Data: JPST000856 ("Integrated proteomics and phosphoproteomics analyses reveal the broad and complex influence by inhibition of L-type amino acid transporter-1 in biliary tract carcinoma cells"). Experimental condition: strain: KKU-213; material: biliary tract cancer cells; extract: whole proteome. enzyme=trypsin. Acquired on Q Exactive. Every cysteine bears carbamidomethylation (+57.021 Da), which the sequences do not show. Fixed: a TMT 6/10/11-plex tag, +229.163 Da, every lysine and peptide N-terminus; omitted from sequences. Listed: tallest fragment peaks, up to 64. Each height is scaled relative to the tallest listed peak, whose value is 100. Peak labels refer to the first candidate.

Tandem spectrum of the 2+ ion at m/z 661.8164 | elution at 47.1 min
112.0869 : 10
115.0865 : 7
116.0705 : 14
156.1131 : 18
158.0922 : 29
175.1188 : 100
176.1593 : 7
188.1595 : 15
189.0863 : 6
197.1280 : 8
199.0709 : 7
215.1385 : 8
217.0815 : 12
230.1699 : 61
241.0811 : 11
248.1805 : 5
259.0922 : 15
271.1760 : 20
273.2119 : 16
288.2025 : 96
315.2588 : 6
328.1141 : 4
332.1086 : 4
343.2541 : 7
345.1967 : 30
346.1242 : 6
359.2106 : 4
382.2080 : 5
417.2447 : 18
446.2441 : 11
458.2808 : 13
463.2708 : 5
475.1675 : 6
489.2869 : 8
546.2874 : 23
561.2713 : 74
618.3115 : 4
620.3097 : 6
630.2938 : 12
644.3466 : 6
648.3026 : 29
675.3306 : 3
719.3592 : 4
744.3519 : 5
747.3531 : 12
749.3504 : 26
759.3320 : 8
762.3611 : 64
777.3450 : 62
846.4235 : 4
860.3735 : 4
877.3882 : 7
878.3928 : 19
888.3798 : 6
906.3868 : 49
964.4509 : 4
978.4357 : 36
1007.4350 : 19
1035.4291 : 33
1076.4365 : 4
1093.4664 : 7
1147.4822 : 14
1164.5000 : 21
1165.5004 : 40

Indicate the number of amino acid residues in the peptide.
The peptide has 9 residues.

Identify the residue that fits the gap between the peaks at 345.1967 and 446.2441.
The interval measures 101.0474 and matches threonine (T), residue mass 101.0477.

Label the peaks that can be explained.
y1 (175.1188); y2 (288.2025); b3 (561.2713); y6 (762.3611); b5 (777.3450); whole tag (230.1699); b6 (906.3868); y8 (978.4357); b7 (1035.4291); b1 (345.1967); y1-NH3 (158.0922); b4 (648.3026); a5 (749.3504); y4 (546.2874); y2-NH3 (271.1760); a7 (1007.4350); a6 (878.3928); y3 (417.2447); int EE (259.0922); b4-H2O (630.2938); int TD (217.0815); int EE-H2O (241.0811); b2 (446.2441); imm. R-NH3 (112.0869); b5-H2O (759.3320); y7 (877.3882); int TD-H2O (199.0709); int TD-CO (189.0863); a4 (620.3097); b6-H2O (888.3798); int SEE (346.1242); int SEEE (475.1675); y6-H2O (744.3519); int SEE-H2O (328.1141); int DSE (332.1086); y5 (675.3306)

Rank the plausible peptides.
DTDSEEEIR
Posterior probability: 99%

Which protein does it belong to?
Calmodulin-1 (CALM1, P0DP23), residues 79 to 87.

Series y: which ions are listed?
y1, y2, y3, y4, y5, y6, y7 and y8.

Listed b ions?
b1, b2, b3, b4, b5, b6 and b7.